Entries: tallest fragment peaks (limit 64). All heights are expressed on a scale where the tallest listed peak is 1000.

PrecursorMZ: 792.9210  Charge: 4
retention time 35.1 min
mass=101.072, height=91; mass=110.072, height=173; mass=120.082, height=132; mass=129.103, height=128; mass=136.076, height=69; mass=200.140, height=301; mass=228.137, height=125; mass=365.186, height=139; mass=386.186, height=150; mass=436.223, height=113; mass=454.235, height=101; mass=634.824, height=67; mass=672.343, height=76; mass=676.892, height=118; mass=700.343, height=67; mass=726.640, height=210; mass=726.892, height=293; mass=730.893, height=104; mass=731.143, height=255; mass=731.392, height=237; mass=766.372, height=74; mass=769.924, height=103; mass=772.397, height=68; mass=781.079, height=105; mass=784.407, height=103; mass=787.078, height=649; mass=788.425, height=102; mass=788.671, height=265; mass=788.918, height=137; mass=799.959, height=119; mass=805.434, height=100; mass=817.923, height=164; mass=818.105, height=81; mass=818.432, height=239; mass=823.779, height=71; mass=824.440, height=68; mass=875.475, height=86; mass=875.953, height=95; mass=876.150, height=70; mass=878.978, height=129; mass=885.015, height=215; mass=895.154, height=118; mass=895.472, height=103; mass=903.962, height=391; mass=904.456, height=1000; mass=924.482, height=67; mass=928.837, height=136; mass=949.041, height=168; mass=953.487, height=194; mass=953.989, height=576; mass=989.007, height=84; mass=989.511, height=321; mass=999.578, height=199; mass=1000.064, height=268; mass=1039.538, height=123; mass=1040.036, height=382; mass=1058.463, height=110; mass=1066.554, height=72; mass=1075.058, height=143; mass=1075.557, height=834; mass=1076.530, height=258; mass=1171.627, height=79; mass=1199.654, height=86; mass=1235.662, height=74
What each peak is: 101.072 (Q immonium) | 110.072 (H immonium) | 120.082 (F immonium) | 129.103 (y1-H2O) | 386.186 (b3) | 700.343 (b7) | 730.893 (y27(4+)) | 731.143 (y27(4+)+i) | 731.392 (y27(4+)+2i) | 788.425 (parent-H2O(4+)) | 788.671 (parent-NH3(4+)) | 788.918 (parent-NH3(4+)+i) | 799.959 (y13(2+)) | 823.779 (y22(3+)) | 885.015 (y15(2+)) | 903.962 (b18-NH3(2+)) | 949.041 (y16(2+)) | 953.487 (b19-NH3(2+)) | 999.578 (y17(2+)) | 1058.463 (b11) | 1199.654 (y21(2+))
Assignment: TFHTGGVAGDDITQGLPRVEELFEARKPK, probability 90%
Formula: C140H222N40O44 | Theoretical neutral mass: 3167.6364 Da | Error: +5.8 ppm | Share of listed intensity explained: 29% | Backbone bonds with an ion: 9 of 28 | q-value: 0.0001 | Protein match: DNA-directed RNA polymerase subunit beta' (rpoC, A0A8S0WLQ8) | Location: 904-932 | Protein's organism: Acididesulfobacillus acetoxydans | Neutral mass: 3167.655 Da

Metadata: In terms of species, the sample is from Acididesulfobacillus acetoxydans. The sample was digested using trypsin. Spectra from Orbitrap Exploris 480, fragmentation method HCD.